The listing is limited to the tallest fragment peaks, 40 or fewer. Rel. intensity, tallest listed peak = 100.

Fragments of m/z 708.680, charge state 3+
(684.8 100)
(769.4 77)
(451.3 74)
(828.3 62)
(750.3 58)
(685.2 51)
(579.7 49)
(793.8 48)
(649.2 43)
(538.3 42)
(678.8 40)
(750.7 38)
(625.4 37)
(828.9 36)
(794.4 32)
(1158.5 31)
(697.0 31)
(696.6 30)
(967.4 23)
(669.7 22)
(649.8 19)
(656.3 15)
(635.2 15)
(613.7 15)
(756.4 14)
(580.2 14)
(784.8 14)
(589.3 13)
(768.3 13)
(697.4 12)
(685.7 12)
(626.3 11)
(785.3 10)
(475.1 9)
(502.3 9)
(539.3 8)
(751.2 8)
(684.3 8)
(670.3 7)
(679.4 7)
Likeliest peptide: (tmtpro)-EGQMESMEAAMSSK(tmtpro) (90%)
Calculated mass: 2123.0194 Da
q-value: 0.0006
Order not fixed by the main ion series: E1-S6, M7-E8
Fragment ions:
y1	451.3
y2	538.3
y2 13C	539.3
y8²⁺	579.7
b8²⁺	613.7
y3	625.4
y3 13C	626.3
b9²⁺	649.2
b10²⁺	684.8
b11²⁺	750.7
y4	756.4
b12-H2O²⁺	784.8
b12²⁺	793.8
b13-H2O²⁺	828.3
y8	1158.5

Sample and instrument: In terms of species, the sample is from Macaca mulatta. The sample: run type: fraction series; material: seminal fluid; mixed conditions: pre-THC, moderate THC, heavy THC and post-discontinuation samples plus pooled reference. Proteins were subjected to digestion with trypsin. Run on Orbitrap Fusion. Fragment masses are of low resolution, good to about 0.5 m/z.